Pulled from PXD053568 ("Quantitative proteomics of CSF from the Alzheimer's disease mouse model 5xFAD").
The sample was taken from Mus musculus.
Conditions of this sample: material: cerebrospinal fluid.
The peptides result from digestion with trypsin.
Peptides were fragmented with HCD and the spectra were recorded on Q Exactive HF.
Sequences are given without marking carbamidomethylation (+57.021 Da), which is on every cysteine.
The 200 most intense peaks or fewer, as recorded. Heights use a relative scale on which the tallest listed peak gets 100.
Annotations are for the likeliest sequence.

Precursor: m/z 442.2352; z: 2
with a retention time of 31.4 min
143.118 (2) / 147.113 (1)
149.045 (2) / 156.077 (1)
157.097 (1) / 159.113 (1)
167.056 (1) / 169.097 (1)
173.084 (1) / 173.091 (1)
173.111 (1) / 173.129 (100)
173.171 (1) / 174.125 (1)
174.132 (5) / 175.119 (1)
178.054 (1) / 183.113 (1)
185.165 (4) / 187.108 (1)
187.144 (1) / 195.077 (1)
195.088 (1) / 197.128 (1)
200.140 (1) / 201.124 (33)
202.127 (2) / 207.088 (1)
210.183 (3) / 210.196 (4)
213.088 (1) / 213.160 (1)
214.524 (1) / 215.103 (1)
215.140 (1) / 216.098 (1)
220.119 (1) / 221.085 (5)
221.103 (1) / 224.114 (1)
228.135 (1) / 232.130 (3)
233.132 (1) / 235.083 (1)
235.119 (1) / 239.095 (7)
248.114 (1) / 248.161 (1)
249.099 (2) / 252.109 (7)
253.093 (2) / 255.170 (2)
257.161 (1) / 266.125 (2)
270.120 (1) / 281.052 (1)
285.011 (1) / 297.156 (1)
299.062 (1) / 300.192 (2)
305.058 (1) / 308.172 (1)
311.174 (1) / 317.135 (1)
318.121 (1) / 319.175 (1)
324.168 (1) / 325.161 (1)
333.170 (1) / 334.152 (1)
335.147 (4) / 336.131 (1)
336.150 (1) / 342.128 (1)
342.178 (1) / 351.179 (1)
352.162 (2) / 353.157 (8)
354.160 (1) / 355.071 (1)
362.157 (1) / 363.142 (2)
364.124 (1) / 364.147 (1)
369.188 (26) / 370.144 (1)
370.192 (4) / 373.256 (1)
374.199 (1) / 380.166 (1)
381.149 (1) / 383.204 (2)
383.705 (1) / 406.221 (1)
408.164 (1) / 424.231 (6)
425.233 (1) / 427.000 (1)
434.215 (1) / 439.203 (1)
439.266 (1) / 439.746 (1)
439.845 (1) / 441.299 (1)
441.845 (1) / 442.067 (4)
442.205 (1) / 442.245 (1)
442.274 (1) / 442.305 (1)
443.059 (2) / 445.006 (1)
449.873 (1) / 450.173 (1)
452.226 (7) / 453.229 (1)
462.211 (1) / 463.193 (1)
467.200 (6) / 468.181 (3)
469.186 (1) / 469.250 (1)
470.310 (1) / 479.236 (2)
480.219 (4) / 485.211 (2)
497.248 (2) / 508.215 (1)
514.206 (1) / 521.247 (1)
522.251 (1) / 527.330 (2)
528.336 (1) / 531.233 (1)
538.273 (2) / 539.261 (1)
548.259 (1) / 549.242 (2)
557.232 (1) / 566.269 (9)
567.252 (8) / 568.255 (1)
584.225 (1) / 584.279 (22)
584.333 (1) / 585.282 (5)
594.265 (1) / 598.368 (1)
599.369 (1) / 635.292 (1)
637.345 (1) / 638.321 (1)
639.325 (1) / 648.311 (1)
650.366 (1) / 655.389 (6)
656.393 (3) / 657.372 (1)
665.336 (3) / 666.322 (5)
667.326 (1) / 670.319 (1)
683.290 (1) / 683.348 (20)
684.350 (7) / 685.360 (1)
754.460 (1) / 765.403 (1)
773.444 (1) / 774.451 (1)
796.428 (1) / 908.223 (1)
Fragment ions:
- 232.130: y2
- 369.188: y3
- 497.248: y4
- 584.279: y5
- 683.348: y6
- 342.178: y6 2+
- 796.428: y7
- 201.124: b2
- 300.192: b3
- 215.103: y2-NH3
- 351.179: y3-H2O
- 352.162: y3-NH3
- 479.236: y4-H2O
- 480.219: y4-NH3
- 566.269: y5-H2O
- 567.252: y5-NH3
- 665.336: y6-H2O
- 666.322: y6-NH3
- 333.170: y6-H2O 2+
- 183.113: b2-H2O
- 173.129: a2
- 159.113: int. VS-CO
- 169.097: int. VS-H2O
- 185.165: int. LV-CO
- 187.108: int. VS
- 213.160: int. LV
- 216.098: int. SQ
- 224.114: int. HN-CO
- 252.109: int. HN
- 266.125: int. QH
- 335.147: int. SQH-H2O
- 353.157: int. SQH
- 380.166: int. QHN
- 452.226: int. VSQH
- 467.200: int. SQHN
- 174.132: a2 M+1
- 202.127: b2 M+1
- 233.132: y2 M+1
- 336.150: int. SQH-H2O M+1
- 354.160: int. SQH M+1
- 370.192: y3 M+1
- 453.229: int. VSQH M+1
- 568.255: y5-NH3 M+1
- 585.282: y5 M+1
- 667.326: y6-NH3 M+1
- 684.350: y6 M+1
Call: SLVSQHNV, 0.99
PTMs: none
Chemical formula: C37H62N12O13
Calculated monoisotopic mass: 882.4559 Da
Precursor mass error: -0.1 ppm
Bond coverage: 6 of 7
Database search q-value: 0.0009
Source protein: Complement factor I (Cfi, Q61129)
Location: 596-603
Organism: Mus musculus
Observed mass: 882.456 Da